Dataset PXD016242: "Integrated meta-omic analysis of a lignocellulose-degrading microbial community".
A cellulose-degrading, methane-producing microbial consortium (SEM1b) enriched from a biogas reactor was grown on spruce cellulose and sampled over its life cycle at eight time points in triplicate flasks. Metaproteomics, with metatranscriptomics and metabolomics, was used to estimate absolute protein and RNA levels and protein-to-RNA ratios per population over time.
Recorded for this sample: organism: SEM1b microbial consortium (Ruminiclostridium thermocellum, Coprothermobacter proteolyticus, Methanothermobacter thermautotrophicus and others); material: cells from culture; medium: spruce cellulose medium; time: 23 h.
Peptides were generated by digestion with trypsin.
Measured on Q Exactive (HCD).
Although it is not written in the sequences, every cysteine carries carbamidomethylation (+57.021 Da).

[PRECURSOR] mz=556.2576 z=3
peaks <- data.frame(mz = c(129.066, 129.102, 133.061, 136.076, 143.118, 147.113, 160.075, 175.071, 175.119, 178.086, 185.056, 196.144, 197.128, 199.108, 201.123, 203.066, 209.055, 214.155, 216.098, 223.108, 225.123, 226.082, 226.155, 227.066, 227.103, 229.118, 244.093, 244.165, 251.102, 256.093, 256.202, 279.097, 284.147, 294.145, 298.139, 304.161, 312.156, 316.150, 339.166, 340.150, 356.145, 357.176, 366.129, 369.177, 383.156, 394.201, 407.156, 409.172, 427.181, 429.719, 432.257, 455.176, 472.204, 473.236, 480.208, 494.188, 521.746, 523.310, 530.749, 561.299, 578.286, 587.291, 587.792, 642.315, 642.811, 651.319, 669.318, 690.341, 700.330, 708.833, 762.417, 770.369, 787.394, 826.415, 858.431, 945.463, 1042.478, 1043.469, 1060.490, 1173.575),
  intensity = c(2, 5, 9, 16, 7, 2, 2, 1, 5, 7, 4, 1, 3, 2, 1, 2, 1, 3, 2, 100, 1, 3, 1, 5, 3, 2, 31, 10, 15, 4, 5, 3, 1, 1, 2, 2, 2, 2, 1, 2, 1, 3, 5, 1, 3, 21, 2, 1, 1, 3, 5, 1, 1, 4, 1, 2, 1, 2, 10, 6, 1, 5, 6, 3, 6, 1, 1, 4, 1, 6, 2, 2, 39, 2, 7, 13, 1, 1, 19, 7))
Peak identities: y(1)+ = 175.119; y(2)+ = 304.161; y(3)+ = 432.257; y(4)+ = 561.299; y(5)+ = 690.341; y(6)+ = 787.394; y(6)++ = 394.201; y(7)+ = 858.431; y(7)++ = 429.719; y(8)+ = 945.463; y(8)++ = 473.236; y(9)+ = 1060.490; y(9)++ = 530.749; y(10)+ = 1173.575; y(10)++ = 587.291; y(11)++ = 651.319; y(12)++ = 708.833; b(2)+ = 251.102; b(3)+ = 366.129; b(4)+ = 494.188; y(6)-NH3+ = 770.369; y(9)-H2O+ = 1042.478; y(9)-NH3+ = 1043.469; y(9)-H2O++ = 521.746; y(10)-H2O++ = 578.286; y(11)-H2O++ = 642.315; y(11)-NH3++ = 642.811; a(2)+ = 223.108; internal DS-CO = 175.071; internal DS-H2O = 185.056; internal PE-CO = 199.108; internal ID-CO = 201.123; internal DS = 203.066; internal DQ-CO = 216.098; internal PE = 227.103; internal ID = 229.118; internal DQ = 244.093; internal YD = 279.097; internal APE = 298.139; internal IDS = 316.150; internal PEE = 356.145; internal DQI = 357.176; internal YDQ = 407.156; internal APEE = 427.181; internal DQID = 472.204; imm Y = 136.076; y(10)++ isotope = 587.792
Candidates:
  SYDQIDSAPEEKER (0.99)
Formula: C69H107N19O29 | Calculated mass: 1665.7482 Da | Precursor error: +1.7 ppm | Backbone bonds with an ion: 12 of 13 | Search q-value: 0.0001 | Protein match: Elongation factor Tu (tuf, L7VVM9) | Protein positions: 48-61 | Observed mass: 1665.751 Da